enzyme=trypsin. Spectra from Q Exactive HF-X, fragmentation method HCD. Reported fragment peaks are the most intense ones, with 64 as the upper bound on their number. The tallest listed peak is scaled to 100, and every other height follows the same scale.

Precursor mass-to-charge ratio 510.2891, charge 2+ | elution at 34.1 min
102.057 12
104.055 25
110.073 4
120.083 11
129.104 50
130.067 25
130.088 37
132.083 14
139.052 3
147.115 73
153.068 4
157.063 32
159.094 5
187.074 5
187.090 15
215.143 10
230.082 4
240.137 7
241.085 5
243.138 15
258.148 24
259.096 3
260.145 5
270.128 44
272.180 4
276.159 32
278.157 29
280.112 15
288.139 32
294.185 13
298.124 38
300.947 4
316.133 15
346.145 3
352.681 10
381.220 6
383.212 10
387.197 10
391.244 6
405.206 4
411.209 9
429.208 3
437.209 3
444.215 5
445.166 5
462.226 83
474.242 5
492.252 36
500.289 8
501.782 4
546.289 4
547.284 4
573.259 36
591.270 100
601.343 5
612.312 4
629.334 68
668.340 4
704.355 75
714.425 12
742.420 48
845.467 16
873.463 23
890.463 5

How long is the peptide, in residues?
A total of 8 residues.

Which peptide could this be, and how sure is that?
RTEIEIMK (prob. 99%)

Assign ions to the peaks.
m/z 147.115: y1
m/z 278.157: y2
m/z 391.244: y3
m/z 500.289: b4
m/z 629.334: b5
m/z 742.420: b6
m/z 873.463: b7
m/z 129.104: y1-H2O
m/z 130.088: y1-NH3
m/z 260.145: y2-H2O
m/z 612.312: b5-NH3
m/z 601.343: a5
m/z 714.425: a6
m/z 845.467: a7
m/z 102.057: imm. E
m/z 104.055: imm. M
Probably mixed in: EWIEGEEK (2+), giving y2 276.159, b2 316.133, y3 405.206, y4 462.226, y5 591.270, y6 704.355